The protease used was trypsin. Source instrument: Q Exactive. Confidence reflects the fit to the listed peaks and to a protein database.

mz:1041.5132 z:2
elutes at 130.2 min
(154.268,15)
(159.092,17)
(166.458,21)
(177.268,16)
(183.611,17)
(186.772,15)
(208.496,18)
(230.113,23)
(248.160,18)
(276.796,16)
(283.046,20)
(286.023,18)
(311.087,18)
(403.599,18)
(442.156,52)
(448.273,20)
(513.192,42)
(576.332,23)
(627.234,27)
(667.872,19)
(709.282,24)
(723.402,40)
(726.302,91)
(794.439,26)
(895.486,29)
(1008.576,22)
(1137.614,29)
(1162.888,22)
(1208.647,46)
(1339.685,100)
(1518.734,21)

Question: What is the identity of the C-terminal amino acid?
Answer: The residue is lysine (K).

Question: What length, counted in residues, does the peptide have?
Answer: 19 residues in total.

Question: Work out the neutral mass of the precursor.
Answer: 2081.012 Da, the result of (m/z minus 1.00728) times 2.

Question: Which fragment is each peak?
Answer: y2 = 248.160, y4 = 448.273, y5 = 576.332, y6 = 723.402, y7 = 794.439, y8 = 895.486, y9 = 1008.576, y10 = 1137.614, y11 = 1208.647, y12 = 1339.685, b5-NH3 = 513.192, b6-NH3 = 627.234, b7-NH3 = 726.302, int(QT) = 230.113

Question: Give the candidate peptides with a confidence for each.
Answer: TNDAQNVMAELTAFQTVTK, 0.99

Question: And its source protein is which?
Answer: Ribosome binding protein 1a (RRBP1, A0A671YV38), residues 749 to 767.